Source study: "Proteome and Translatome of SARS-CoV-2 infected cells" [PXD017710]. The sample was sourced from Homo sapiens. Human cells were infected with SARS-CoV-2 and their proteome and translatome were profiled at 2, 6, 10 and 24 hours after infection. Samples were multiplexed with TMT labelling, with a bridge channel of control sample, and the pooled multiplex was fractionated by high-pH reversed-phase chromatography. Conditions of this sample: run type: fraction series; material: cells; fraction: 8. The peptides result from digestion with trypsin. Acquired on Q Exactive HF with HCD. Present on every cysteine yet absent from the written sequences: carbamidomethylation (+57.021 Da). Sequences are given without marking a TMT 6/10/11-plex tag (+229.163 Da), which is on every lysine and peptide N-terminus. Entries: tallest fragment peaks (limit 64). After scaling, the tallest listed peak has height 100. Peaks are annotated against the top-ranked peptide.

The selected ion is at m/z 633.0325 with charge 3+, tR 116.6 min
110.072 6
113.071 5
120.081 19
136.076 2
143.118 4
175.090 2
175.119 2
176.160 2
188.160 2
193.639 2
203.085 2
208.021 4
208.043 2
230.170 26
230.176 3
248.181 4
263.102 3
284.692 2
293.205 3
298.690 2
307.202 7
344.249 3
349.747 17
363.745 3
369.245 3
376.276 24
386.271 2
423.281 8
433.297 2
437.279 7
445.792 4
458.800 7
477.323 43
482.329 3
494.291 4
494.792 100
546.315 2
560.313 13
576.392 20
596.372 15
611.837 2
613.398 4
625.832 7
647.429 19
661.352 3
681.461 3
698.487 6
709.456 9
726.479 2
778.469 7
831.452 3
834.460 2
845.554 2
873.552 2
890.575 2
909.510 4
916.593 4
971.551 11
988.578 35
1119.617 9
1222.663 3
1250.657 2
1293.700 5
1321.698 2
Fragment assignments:
494.792 → b6^2
477.323 → y2
988.578 → b6
230.170 → tag ion
376.276 → y1
576.392 → y3
647.429 → y4
120.081 → imm(F)
596.372 → b3-NH3
560.313 → b7^2
971.551 → b6-NH3
709.456 → b4-NH3
1119.617 → b7
778.469 → y5
307.202 → b3^2
437.279 → b5^2
625.832 → b8^2
698.487 → a4
1293.700 → a9
613.398 → b3
909.510 → y6
1222.663 → a8
263.102 → FD internal
661.352 → b9^2
482.329 → b2-NH3
363.745 → b4^2
203.085 → MA internal
175.090 → MA-CO internal
386.271 → b1
193.639 → b1^2
298.690 → b3-NH3^2
1250.657 → b8
726.479 → b4
873.552 → b5
1321.698 → b9
845.554 → a5
Match: RLNIFDMMAVTK
Certainty: 99%
Modified residues: only the fixed ones; Precursor mass error: +1.4 ppm; Backbone bonds with an ion: 10 of 11; Organism: Homo sapiens; Neutral mass: 1896.076 Da